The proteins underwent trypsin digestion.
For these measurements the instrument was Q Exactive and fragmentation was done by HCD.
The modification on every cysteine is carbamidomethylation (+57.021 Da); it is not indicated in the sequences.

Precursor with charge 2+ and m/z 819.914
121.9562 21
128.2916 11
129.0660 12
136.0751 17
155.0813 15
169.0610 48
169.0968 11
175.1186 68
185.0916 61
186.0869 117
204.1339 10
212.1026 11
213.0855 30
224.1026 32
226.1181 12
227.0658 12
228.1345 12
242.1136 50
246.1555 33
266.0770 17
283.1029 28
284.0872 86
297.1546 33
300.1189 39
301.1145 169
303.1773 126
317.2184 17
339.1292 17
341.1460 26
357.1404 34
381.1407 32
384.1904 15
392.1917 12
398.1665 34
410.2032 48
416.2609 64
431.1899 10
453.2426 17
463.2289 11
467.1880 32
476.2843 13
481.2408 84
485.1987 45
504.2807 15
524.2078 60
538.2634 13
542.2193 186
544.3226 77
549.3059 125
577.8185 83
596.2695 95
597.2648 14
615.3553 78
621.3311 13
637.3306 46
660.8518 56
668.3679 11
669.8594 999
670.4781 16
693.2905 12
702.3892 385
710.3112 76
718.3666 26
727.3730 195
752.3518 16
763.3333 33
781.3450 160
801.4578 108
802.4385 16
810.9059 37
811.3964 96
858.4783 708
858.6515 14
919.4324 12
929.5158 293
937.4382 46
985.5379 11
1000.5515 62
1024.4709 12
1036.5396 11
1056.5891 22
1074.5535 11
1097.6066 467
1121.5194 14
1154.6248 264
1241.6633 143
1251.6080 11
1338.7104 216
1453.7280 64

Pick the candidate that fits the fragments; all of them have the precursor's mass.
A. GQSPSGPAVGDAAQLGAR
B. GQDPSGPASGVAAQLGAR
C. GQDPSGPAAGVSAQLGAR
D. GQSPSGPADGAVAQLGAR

Answer: C (GQDPSGPAAGVSAQLGAR).

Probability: 99%
Peak assignments: 129.0660 internal-AG | 155.0813 internal-GP | 169.0610 b2-NH3 | 169.0968 internal-PA | 175.1186 y1 | 185.0916 internal-PS | 186.0869 b2 | 213.0855 internal-DP | 224.1026 internal-PSG-H2O | 226.1181 internal-GPA | 228.1345 internal-AGV | 242.1136 internal-PSG | 246.1555 y2 | 283.1029 b3-H2O | 284.0872 b3-NH3 | 297.1546 internal-GPAA | 300.1189 internal-DPS | 301.1145 b3 | 303.1773 y3 | 341.1460 internal-QDP | 357.1404 internal-DPSG | 381.1407 b4-NH3 | 398.1665 b4 | 410.2032 internal-PSGPA | 416.2609 y4 | 467.1880 b5-H2O | 481.2408 internal-PSGPAA | 485.1987 b5 | 524.2078 b6-H2O | 542.2193 b6 | 544.3226 y5 | 549.3059 y12++ | 577.8185 y13++ | 615.3553 y6 | 621.3311 y14++ | 660.8518 y15-H2O++ | 669.8594 y15++ | 702.3892 y7 | 710.3112 b8 | 718.3666 y16-H2O++ | 727.3730 y16++ | 763.3333 b9-H2O | 781.3450 b9 | 801.4578 y8 | 810.9059 prec-H2O++ | 811.3964 prec-NH3++ | 858.4783 y9 | 919.4324 b11-H2O | 929.5158 y10 | 937.4382 b11 | 1000.5515 y11 | 1024.4709 b12 | 1097.6066 y12 | 1154.6248 y13 | 1241.6633 y14 | 1338.7104 y15 | 1453.7280 y16